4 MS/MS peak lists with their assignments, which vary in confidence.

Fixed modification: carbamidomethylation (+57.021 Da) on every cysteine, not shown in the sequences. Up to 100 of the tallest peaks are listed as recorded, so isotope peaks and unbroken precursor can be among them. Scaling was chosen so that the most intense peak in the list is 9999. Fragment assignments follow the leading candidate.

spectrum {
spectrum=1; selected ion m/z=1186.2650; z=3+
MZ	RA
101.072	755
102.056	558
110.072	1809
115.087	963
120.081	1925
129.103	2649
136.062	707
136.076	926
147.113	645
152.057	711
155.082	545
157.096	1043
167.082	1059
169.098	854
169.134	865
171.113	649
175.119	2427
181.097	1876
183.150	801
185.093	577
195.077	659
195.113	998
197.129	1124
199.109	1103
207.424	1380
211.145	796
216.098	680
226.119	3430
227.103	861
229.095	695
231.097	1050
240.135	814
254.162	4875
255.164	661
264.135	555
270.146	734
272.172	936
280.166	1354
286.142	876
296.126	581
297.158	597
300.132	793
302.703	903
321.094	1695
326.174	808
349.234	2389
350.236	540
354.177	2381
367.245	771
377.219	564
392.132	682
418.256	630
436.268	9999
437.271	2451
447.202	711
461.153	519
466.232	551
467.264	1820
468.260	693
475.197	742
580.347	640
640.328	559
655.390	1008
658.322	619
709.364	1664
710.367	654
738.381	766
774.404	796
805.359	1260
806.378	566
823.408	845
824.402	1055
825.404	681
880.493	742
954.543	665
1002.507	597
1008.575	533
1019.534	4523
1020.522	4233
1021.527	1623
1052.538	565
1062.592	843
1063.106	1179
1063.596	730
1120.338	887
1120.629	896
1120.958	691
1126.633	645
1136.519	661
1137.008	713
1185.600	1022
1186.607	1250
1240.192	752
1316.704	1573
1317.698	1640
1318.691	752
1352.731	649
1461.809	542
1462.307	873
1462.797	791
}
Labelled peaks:
1019.534: y10+
175.119: y1+
709.364: y7+
1317.698: y13+ 13C
1316.704: y13+
136.076: immonium Y
823.408: y8+
774.404: b8+
101.072: immonium Q
1318.691: y13+ 13C2
710.367: y7+ 13C
1002.507: y10-NH3+
185.093: b2-H2O+
806.378: y8-NH3+
1052.538: y20-NH3++
Peptide candidates:
* TTSSLANVS[Phospho]VPSPLPTYSQLDPTVPVNGGYASVR selected as M+2 (confidence 25%)
* TTSSLANVSVPS[Phospho]PLPTYSQLDPTVPVNGGYASVR selected as M+2 (confidence 15%)
* TTSSLANVSVPSPLPTY[Phospho]SQLDPTVPVNGGYASVR selected as M+2 (confidence 10%)
Same sequence; the site is what is uncertain.

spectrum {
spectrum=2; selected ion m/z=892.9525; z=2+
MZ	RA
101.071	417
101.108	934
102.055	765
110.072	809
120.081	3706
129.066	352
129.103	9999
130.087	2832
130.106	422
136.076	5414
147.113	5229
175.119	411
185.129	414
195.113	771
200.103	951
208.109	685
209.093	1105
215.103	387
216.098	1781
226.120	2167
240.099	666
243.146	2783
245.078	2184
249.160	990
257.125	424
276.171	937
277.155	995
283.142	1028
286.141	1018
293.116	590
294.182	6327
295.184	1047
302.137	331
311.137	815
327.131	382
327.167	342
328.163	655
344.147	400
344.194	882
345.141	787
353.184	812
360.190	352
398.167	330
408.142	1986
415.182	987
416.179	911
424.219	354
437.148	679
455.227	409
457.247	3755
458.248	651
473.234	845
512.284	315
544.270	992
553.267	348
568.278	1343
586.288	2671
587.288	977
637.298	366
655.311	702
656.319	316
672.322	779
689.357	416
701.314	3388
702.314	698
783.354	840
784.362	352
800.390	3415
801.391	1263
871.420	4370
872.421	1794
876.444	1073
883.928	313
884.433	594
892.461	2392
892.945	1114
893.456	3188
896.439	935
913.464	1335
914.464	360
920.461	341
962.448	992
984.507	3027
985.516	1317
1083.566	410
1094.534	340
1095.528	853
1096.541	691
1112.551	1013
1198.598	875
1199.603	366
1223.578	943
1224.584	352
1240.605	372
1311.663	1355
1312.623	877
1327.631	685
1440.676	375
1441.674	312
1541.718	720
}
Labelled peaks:
129.103: y1-H2O+
294.182: y2+
136.076: immonium Y
147.113: y1+
871.420: y7+
457.247: y3+
120.081: immonium F
800.390: b7+
701.314: y5+
984.507: b9+
130.087: y1-NH3+
243.146: b2+
586.288: y4+
245.078: internal DE
226.120: b2-NH3+
872.421: y7+ 13C
216.098: internal NT
1311.663: y11+
568.278: y4-H2O+
913.464: b8+
985.516: b9+ 13C
801.391: b7+ 13C
295.184: y2+ 13C
283.142: internal YF-CO
286.141: internal AVD
1112.551: y9+
277.155: y2-NH3+
544.270: b5+
415.182: internal AVDE
587.288: y4+ 13C
200.103: internal AQ
1223.578: y10-NH3+
276.171: y2-H2O+
896.439: b8-NH3+
101.108: a1+
416.179: internal NTEA
344.194: b3+
1198.598: b11+
1095.528: y9-NH3+
473.234: b4+
783.354: b7-NH3+
311.137: internal YF
345.141: internal NTE
672.322: b6+
102.055: immonium E
1541.718: y13+
655.311: b6-NH3+
702.314: y5+ 13C
1096.541: y9-NH3+ 13C
1327.631: b12+
328.163: internal AQQ
458.248: y3+ 13C
884.433: p-NH3++ 13C
257.125: internal QQ
130.106: y1-H2O+ 13C
101.071: immonium Q
185.129: internal IA
1083.566: b10+
455.227: b4-H2O+
215.103: internal VD
327.131: internal NTE-H2O
1440.676: y12+
1240.605: y10+
1199.603: b11+ 13C
914.464: b8+ 13C
1224.584: y10-NH3+ 13C
784.362: b7-NH3+ 13C
327.167: b3-NH3+
1094.534: y9-H2O+
656.319: b6-NH3+ 13C
883.928: p-NH3++
1441.674: y12+ 13C
Peptide candidates:
* KNTEAQQIAVDEYFK selected as M+1 (confidence 99%)
PTMs: none
Cleavages seen: 13 of 14
Protein: Sterol 24-C-methyltransferase erg-4 (erg-4, Q9P3R1)
Residues: 39-53

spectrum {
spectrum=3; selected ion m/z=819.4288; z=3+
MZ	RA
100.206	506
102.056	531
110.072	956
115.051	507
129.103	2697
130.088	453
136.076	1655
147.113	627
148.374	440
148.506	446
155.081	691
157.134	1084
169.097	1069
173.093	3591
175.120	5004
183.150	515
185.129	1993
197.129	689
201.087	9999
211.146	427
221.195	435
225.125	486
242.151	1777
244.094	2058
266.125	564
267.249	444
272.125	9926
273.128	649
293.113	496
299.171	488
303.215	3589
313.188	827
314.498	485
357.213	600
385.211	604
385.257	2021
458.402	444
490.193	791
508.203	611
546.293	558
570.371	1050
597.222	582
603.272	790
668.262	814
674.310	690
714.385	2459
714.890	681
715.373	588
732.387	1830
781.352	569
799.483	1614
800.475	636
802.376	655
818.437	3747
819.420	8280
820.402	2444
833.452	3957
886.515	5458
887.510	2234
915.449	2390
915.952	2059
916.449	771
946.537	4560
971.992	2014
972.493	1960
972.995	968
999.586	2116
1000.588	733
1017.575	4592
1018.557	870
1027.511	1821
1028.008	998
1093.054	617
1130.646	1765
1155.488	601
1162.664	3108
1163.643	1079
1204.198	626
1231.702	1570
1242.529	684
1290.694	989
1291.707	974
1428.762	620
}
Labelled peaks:
201.087: b2+
272.125: b3+
886.515: y9+
175.120: y1+
173.093: a2+
1162.664: y11+
714.385: y13++
915.449: y17++
999.586: y10+
915.952: y17++ 13C
385.257: y3+
971.992: y18++
185.129: internal AL
972.493: y18++ 13C
1027.511: b20-NH3++
242.151: internal LQ
136.076: immonium Y
799.483: y8+
157.134: internal AL-CO
570.371: y5+
1028.008: b20-NH3++ 13C
1290.694: y12+
1291.707: y12+ 13C
972.995: y18++ 13C2
110.072: immonium H
313.188: internal ALQ
916.449: y17++ 13C2
1000.588: y10+ 13C
714.890: y13++ 13C
273.128: b3+ 13C
385.211: b4+
357.213: a4+
266.125: internal HQ
102.056: immonium E
183.150: internal PL-CO
211.146: internal PL
Peptide candidates:
* AEALQLADTDHQYISGTAGKPLR selected as M+1 (confidence 98%)
PTMs: none
Cleavages seen: 14 of 22
Protein: DNA-directed RNA polymerase subunit (NCU01638, F5HFM2)
Residues: 670-692

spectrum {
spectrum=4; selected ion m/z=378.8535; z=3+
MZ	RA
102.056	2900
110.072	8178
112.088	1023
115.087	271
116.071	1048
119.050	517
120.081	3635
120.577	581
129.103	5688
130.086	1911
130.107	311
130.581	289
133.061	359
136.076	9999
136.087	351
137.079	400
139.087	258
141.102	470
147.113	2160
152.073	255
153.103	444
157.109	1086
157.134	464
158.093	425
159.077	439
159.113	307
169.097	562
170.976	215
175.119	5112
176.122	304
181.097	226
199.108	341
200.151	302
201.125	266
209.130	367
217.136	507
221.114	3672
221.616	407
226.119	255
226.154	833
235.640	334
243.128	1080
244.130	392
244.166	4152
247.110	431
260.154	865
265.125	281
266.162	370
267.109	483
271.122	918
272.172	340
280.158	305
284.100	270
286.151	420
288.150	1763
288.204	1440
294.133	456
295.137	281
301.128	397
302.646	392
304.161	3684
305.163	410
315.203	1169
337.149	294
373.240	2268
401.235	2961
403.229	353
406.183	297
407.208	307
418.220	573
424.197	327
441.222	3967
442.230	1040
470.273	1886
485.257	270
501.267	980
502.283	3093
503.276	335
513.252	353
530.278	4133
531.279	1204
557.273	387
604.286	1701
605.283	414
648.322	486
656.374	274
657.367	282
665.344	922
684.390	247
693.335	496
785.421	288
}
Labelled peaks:
136.076: immonium Y
110.072: immonium H
175.119: y1+
530.278: b4+
441.222: y3+
304.161: y2+
221.114: y3++
502.283: a4+
401.235: b3+
102.056: immonium E
373.240: a3+
288.150: b2+
604.286: y4+
531.279: b4+ 13C
157.109: y1-H2O+
112.088: immonium R-NH3
665.344: a5+
271.122: b2-NH3+
260.154: a2+
693.335: b5+
267.109: internal HE
294.133: y4-NH3++
158.093: y1-NH3+
286.151: y2-H2O+
305.163: y2+ 13C
221.616: y3++ 13C
137.079: immonium Y 13C
301.128: internal YH
302.646: y4++
513.252: b4-NH3+
424.197: y3-NH3+
176.122: y1+ 13C
Peptide candidates:
* RMLEYHER selected as M+1 (confidence 99%)
PTMs: none
Cleavages seen: 6 of 7
Protein: Eukaryotic translation initiation factor 3 subunit C (nip-1, Q7SBD4)
Residues: 658-665

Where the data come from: Sample organism: Neurospora crassa. Protease used: trypsin. Instrument | Q Exactive.